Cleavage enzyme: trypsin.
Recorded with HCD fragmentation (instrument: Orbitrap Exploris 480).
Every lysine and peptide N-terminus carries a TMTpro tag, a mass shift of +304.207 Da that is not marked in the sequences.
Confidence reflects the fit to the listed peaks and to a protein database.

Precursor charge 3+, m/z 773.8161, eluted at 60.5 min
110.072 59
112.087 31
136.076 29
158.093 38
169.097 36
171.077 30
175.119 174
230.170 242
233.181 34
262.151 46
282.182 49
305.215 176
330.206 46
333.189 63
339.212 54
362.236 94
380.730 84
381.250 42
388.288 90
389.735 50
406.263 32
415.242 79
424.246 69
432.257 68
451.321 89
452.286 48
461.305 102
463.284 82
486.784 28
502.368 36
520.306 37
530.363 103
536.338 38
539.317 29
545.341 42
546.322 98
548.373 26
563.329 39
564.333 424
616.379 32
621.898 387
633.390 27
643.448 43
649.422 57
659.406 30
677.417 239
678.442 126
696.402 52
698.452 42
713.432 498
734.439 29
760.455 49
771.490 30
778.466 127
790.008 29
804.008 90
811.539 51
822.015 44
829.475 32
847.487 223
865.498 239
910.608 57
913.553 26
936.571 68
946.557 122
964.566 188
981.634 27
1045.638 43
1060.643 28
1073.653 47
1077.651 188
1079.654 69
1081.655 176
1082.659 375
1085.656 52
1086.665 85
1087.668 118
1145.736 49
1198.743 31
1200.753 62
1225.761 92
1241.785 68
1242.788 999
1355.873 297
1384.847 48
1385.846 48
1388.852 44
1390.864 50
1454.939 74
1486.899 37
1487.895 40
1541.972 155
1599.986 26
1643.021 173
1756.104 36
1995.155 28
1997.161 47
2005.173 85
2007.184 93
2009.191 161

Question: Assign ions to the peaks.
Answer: 112.087 R-NH3 immonium; 158.093 y1-NH3; 169.097 internal PA; 175.119 y1; 262.151 y2; 282.182 internal PAL; 305.215 tag ion; 333.189 y3; 362.236 b1; 381.250 internal PALV; 432.257 y4; 452.286 internal PALVA; 463.284 b2; 502.368 internal PK-CO; 530.363 internal PK; 536.338 a3; 539.317 internal PALVAS; 545.341 y5; 546.322 b3-H2O; 564.333 b3; 616.379 y6; 621.898 y9 2+; 643.448 internal LPK; 649.422 a4; 659.406 b4-H2O; 677.417 b4; 678.442 y10 2+; 696.402 y7-NH3; 698.452 internal PKPA; 713.432 y7; 760.455 b5-H2O; 771.490 y12 2+; 778.466 b5; 804.008 b10 2+; 811.539 internal PKPAL; 822.015 y13 2+; 847.487 b6-H2O; 865.498 b6; 910.608 internal PKPALV; 936.571 a7; 946.557 b7-H2O; 964.566 b7; 1077.651 b8; 1145.736 y8; 1225.761 y9-NH3; 1242.788 y9; 1355.873 y10; 1454.939 y11; 1541.972 y12; 1643.021 y13; 1756.104 y14

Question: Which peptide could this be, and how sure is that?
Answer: GTTITSVLPKPALVASR (confidence 99%)